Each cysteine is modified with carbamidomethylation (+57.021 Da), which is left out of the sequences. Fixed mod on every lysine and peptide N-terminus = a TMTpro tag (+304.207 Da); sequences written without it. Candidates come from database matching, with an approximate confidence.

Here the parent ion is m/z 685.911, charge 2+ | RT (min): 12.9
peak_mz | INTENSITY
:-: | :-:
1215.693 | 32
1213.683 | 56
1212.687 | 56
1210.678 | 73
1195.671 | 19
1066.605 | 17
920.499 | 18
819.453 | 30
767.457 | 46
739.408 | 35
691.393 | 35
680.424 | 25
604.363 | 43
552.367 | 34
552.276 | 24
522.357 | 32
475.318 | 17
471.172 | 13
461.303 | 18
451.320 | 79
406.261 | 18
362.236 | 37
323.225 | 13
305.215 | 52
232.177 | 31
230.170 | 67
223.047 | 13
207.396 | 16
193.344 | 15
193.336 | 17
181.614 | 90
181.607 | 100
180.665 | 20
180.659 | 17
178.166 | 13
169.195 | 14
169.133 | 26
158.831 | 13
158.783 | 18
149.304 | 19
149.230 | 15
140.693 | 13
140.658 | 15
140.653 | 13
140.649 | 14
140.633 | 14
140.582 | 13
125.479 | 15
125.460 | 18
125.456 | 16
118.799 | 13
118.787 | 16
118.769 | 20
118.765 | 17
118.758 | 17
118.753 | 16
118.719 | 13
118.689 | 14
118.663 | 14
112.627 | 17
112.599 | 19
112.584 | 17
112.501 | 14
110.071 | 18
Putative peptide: GLESQTK, 0.98
Elemental formula: C47[13C]14H105N11[15N]4O19
Theoretical neutral mass: 1369.8062 Da
Bond coverage: 6 of 6
Precursor neutral mass: 1369.807 Da
Matched peaks: 451.320 y1 +K; 552.367 y2 +T; 680.424 y3 +Q; 767.457 y4 +S; 362.236 b1 +G; 475.318 b2 +L; 604.363 b3 +E; 691.393 b4 +S; 819.453 b5 +Q; 920.499 b6 +T; 305.215 intact tag

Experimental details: This sample is of Homo sapiens origin. Recorded for this sample: material: Merkel cell carcinoma cells. Peptides were generated by digestion with trypsin. The instrument was Orbitrap Eclipse, and the fragmentation method was HCD.